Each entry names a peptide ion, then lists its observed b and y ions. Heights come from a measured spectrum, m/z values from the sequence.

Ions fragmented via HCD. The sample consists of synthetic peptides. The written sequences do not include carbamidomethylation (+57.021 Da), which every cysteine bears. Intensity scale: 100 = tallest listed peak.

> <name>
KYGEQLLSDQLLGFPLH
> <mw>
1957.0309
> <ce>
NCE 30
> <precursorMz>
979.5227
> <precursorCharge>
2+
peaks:
156.077  82 (y1+)
269.161  12 (y2+)
366.214  100 (y3+)
513.282  17 (y4+)
570.303  24 (y5+)
683.388  12 (y6+)
719.372  8 (b6+)
832.456  15 (b7+)
845.446  5 (b15++)
924.530  6 (y8+)
1034.515  7 (b9+)
1039.557  7 (y9+)
1126.589  20 (y10+)
1239.673  14 (y11+)
1275.658  7 (b11+)
1388.742  8 (b12+)
1445.763  5 (b13+)
1592.832  6 (b14+)

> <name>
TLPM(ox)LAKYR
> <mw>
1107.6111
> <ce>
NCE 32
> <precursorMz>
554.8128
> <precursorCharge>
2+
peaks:
175.119  3 (y1+)
215.139  7 (b2+)
325.703  1 (y5++)
338.182  1 (y2+)
399.221  4 (y6++)
447.747  100 (y7++)
459.227  1 (b4+)
466.277  2 (y3+)
504.289  2 (y8++)
537.314  6 (y4+)
650.398  10 (y5+)
797.434  4 (y6+)
894.487  20 (y7+)

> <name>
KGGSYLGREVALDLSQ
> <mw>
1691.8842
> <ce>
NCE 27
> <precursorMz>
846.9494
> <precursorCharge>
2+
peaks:
147.076  38 (y1+)
186.124  2 (b2+)
234.108  35 (y2+)
347.193  6 (y3+)
462.219  7 (y4+)
524.283  3 (b10++)
559.801  11 (b11++)
575.304  7 (y5+)
606.325  4 (b6+)
616.343  19 (b12++)
673.857  100 (b13++)
730.399  56 (b14++)
773.915  64 (b15++)
948.490  6 (b9+)
1047.558  12 (b10+)
1087.574  9 (y10+)
1118.595  16 (b11+)
1200.658  6 (y11+)
1231.679  15 (b12+)
1346.706  28 (b13+)
1363.722  4 (y12+)
1459.790  14 (b14+)
1507.775  4 (y14+)
1546.822  9 (b15+)
1564.797  13 (y15+)

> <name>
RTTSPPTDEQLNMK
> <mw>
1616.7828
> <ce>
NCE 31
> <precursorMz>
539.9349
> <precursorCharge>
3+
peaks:
147.113  15 (y1+)
272.148  11 (b5++)
278.153  8 (y2+)
317.173  1 (y5++)
320.674  2 (b6++)
359.204  4 (b3+)
371.198  3 (b7++)
392.196  12 (y3+)
446.236  100 (b4+)
493.233  4 (b9++)
505.280  14 (y4+)
538.258  4 (y9++)
543.289  4 (b5+)
557.262  1 (b10++)
586.784  13 (y10++)
613.804  1 (b11++)
633.339  12 (y5+)
680.824  13 (y12++)
741.389  19 (b7+)
762.381  11 (y6+)
856.416  6 (b8+)
877.408  17 (y7+)
978.456  11 (y8+)
985.458  2 (b9+)
1075.509  9 (y9+)
1113.517  1 (b10+)

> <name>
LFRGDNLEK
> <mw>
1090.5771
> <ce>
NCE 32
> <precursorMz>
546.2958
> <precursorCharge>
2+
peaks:
147.113  100 (y1+)
261.160  5 (b2+)
276.155  34 (y2+)
295.158  1 (b5++)
352.180  11 (b6++)
389.239  6 (y3+)
408.722  7 (b7++)
416.220  2 (y7++)
417.261  9 (b3+)
473.243  3 (b8++)
474.282  1 (b4+)
489.754  6 (y8++)
503.282  19 (y4+)
589.309  49 (b5+)
618.309  1 (y5+)
675.331  9 (y6+)
703.352  99 (b6+)
816.436  69 (b7+)
831.432  3 (y7+)
945.479  86 (b8+)
978.500  3 (y8+)

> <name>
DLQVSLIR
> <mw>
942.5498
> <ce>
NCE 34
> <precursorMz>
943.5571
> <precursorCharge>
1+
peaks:
175.119  100 (y1+)
229.118  17 (b2+)
288.203  7 (y2+)
357.177  54 (b3+)
401.287  5 (y3+)
456.245  23 (b4+)
488.319  9 (y4+)
543.277  18 (b5+)
587.388  6 (y5+)
656.361  6 (b6+)
828.530  88 (y7+)

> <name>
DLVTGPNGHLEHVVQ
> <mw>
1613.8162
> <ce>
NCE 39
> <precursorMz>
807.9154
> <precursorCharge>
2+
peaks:
147.076  48 (y1+)
229.118  100 (b2+)
246.145  20 (y2+)
328.187  13 (b3+)
429.234  4 (b4+)
482.272  8 (y4+)
611.315  3 (y5+)
754.373  2 (b8+)
861.458  2 (y7+)
891.432  5 (b9+)
918.479  2 (y8+)
1004.516  3 (b10+)
1032.522  2 (y9+)
1129.575  3 (y10+)
1133.559  6 (b11+)
1186.596  5 (y11+)
1270.617  2 (b12+)
1287.644  3 (y12+)

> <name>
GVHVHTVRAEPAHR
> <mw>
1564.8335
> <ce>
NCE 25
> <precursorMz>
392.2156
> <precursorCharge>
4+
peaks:
157.097  9 (b2+)
175.119  17 (y1+)
265.645  12 (b5++)
294.156  9 (b3+)
312.178  15 (y2+)
362.865  12 (b10+++)
391.879  12 (y10+++)
395.216  7 (b11+++)
418.895  7 (b12+++)
424.902  15 (y11+++)
464.581  30 (b13+++)
470.588  100 (y12+++)
480.268  8 (y4+)
518.786  42 (y9++)
543.794  25 (b10++)
587.315  25 (y10++)
627.839  7 (b12++)
636.850  9 (y11++)

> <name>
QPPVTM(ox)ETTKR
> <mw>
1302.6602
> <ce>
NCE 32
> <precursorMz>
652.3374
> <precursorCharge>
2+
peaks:
175.119  31 (y1+)
441.721  28 (y7++)
539.782  77 (y9++)
588.308  18 (y10++)
634.352  18 (y5+)
781.387  36 (y6+)
882.435  51 (y7+)
1078.556  100 (y9+)

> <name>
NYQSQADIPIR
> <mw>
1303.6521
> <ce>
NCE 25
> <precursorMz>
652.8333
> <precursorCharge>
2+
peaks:
175.119  8 (y1+)
278.114  31 (b2+)
288.203  1 (y2+)
385.256  100 (y3+)
406.172  39 (b3+)
406.735  1 (y7++)
450.251  1 (y8++)
493.204  10 (b4+)
498.340  30 (y4+)
514.280  15 (y9++)
595.812  8 (y10++)
613.367  24 (y5+)
621.263  4 (b5+)
684.404  35 (y6+)
692.300  6 (b6+)
807.327  7 (b7+)
812.462  23 (y7+)
899.495  80 (y8+)
920.411  7 (b8+)
1027.553  44 (y9+)
1130.548  1 (b10+)
1190.616  1 (y10+)

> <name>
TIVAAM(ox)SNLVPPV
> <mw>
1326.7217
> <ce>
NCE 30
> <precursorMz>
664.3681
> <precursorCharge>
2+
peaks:
118.086  1 (y1+)
215.139  26 (y2+)
312.192  100 (y3+)
385.245  2 (b4+)
456.282  1 (b5+)
804.392  2 (b8+)
917.476  8 (b9+)
1016.544  2 (b10+)